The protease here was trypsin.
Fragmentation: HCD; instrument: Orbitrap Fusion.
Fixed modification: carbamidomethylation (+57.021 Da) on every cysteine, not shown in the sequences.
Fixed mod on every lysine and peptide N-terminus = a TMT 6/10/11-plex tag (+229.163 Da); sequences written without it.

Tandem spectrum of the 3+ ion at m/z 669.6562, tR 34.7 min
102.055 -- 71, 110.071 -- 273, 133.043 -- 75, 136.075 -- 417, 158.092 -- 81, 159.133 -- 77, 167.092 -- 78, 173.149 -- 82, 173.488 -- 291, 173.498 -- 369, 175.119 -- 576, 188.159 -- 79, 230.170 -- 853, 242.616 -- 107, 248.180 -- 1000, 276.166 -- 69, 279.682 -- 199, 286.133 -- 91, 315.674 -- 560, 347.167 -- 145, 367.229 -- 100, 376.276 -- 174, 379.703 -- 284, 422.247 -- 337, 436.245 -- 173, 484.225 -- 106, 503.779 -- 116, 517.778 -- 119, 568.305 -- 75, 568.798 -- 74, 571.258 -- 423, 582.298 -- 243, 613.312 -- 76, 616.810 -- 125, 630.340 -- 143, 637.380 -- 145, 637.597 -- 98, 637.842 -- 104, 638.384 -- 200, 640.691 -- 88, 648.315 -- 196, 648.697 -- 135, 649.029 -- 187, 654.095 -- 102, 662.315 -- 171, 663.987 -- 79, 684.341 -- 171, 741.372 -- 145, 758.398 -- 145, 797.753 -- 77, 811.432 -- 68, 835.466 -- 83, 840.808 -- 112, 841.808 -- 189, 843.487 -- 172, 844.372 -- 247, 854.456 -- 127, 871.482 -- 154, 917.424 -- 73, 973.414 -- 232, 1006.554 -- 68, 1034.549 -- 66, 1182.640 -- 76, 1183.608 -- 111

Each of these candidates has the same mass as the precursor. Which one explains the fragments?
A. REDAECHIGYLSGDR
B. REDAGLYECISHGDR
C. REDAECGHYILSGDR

The answer is B.

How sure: 0.99
Ions assigned: E immonium = 102.055; H immonium = 110.071; C(cam) immonium = 133.043; Y immonium = 136.075; y1-NH3 = 158.092; y1 = 175.119; whole tag = 230.170; y4^2 = 242.616; y5^2 = 286.133; b3^2 = 315.674; y3 = 347.167; b5^2 = 379.703; b6^2 = 436.245; y4 = 484.225; b7^2 = 517.778; y5 = 571.258; b8^2 = 582.298; b3-NH3 = 613.312; b3 = 630.340; b9^2 = 662.315; p-NH3^3 = 663.987; y6 = 684.341; b5-NH3 = 741.372; b5 = 758.398; a6 = 843.487; y7 = 844.372; b6-NH3 = 854.456; b6 = 871.482; y8 = 973.414; a7 = 1006.554; b7 = 1034.549